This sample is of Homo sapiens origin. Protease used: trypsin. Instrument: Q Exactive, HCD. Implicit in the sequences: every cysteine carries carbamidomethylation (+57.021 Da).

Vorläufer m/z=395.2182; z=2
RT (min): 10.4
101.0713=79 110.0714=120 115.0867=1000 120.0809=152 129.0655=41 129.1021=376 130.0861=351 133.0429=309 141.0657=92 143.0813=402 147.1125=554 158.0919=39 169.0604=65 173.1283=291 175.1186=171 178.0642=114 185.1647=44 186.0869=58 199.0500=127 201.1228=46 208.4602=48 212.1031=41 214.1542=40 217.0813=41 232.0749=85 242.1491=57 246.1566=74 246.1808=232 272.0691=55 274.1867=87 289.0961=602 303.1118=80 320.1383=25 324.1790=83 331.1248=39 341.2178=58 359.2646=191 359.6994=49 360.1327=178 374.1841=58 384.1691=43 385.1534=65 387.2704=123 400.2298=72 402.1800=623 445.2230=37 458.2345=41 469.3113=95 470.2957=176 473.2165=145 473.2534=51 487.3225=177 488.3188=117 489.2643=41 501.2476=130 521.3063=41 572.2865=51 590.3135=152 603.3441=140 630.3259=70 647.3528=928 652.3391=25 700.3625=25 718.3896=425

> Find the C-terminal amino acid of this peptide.
The residue is lysine (K).

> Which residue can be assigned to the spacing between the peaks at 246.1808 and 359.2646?
The difference is 113.0838, which corresponds to leucine or isoleucine (L/I), residue mass 113.0841.

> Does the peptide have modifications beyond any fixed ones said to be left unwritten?
No, there is none to report.

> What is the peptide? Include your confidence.
1) AACQLVK, probability 0.99

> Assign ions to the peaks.
ion	m/z
y1	147.11
y2	246.18
y3	359.26
y4	487.32
y5	647.35
y5^2	324.18
y6	718.39
y6^2	359.70
b2	143.08
b3	303.11
y1-H2O	129.10
y1-NH3	130.09
y4-H2O	469.31
y4-NH3	470.30
y5-NH3	630.33
a2	115.09
int QL-CO	214.15
int AC	232.07
int QL	242.15
int CQ	289.10
int QLV	341.22
int ACQ	360.13
int CQL	402.18
int ACQL	473.22
int CQLV	501.25
Imm-Q	101.07
Imm-C(cam)	133.04

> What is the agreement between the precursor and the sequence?
Theory gives m/z 395.2180; the error is then +0.5 ppm.

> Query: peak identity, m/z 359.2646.
Ion y3 is the peak at m/z 359.2646: the last 3 residues (LVK), charge 1+.

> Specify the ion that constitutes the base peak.
The peak at m/z 115.0867 comes from a2, that is, the first 2 residues (AA), charge 1+, minus CO.